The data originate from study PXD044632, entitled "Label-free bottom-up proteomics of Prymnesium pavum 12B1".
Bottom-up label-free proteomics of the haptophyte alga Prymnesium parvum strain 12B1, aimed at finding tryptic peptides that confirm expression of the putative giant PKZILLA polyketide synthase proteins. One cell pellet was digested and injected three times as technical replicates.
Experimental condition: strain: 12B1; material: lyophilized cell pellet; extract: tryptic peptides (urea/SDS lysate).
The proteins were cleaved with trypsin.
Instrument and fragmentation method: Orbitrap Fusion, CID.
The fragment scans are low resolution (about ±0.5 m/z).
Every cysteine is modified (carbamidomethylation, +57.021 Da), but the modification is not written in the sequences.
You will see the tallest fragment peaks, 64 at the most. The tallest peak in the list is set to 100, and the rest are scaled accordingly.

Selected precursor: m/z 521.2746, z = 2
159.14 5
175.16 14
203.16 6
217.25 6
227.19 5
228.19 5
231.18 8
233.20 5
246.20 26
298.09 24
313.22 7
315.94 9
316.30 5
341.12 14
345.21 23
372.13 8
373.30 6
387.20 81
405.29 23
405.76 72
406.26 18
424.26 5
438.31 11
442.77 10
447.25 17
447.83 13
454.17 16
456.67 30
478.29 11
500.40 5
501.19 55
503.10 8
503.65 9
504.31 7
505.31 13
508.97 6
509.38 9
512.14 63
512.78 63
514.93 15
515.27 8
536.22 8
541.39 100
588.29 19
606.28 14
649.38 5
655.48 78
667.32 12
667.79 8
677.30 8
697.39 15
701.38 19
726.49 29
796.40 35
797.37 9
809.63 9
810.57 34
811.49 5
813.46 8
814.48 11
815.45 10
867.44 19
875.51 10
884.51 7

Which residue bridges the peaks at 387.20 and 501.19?
Spacing 113.99 -> asparagine (N), residue mass 114.04.

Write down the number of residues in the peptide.
Its length is 9 residues.

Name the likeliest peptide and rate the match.
1) (ac)-SWANPVVAR	99%

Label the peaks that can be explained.
541.39 y5, 387.20 b3, 655.48 y6, 512.14 precursor-H2O++, 501.19 b4, 796.40 b7, 726.49 y7, 246.20 y2, 298.09 b2-H2O, 345.21 y3, 867.44 b8, 697.39 b6, 175.16 y1, 797.37 b7 isotope, 316.30 b2, 159.14 imm. W

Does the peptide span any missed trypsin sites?
None present.